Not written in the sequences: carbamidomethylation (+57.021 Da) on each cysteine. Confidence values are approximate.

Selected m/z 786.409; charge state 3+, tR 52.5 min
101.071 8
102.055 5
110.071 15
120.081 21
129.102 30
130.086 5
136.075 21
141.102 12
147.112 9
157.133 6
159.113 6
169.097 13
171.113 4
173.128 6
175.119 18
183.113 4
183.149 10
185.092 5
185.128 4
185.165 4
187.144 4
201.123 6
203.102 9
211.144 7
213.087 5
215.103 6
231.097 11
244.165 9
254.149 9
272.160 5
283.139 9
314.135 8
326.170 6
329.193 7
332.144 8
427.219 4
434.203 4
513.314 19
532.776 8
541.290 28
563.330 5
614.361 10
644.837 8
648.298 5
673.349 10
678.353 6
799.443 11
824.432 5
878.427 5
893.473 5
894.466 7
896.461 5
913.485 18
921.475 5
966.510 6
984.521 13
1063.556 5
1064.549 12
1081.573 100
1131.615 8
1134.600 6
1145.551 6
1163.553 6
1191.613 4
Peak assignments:
- 175.119: y(1)
- 513.314: y(4)
- 614.361: y(5)
- 799.443: y(7)
- 913.485: y(8)
- 984.521: y(9)
- 1081.573: y(10)
- 541.290: y(10)++
- 231.097: b(2)
- 332.144: b(3)
- 878.427: b(8)
- 1163.553: b(11)
- 896.461: y(8)-NH3
- 966.510: y(9)-H2O
- 1063.556: y(10)-H2O
- 1064.549: y(10)-NH3
- 532.776: y(10)-NH3++
- 213.087: b(2)-H2O
- 314.135: b(3)-H2O
- 427.219: b(4)-H2O
- 1145.551: b(11)-H2O
- 203.102: a(2)
- 141.102: internal PA-CO
- 157.133: internal AI-CO
- 169.097: internal PA
- 183.149: internal IP-CO
- 185.128: internal AI
- 211.144: internal IP
- 215.103: internal VD
- 254.149: internal ITG-H2O
- 272.160: internal ITG
- 283.139: internal PAN
- 434.203: internal TGFQ
- 101.071: immonium Q
- 102.055: immonium E
- 120.081: immonium F
Assignment: TETITGFQVDAIPANGQTPIQR [99%]
PTMs: none | Calculated mass: 2356.2023 Da | Share of listed intensity explained: 67% | Bonds covered: 11 of 21 | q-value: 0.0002 | Measured neutral mass: 2356.205 Da | Order taken from the database: T1-E2, I4-Q8, V9-A11, G16-Q17, P19-Q21

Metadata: The digest was prepared with trypsin. Instrument used: Q Exactive HF-X.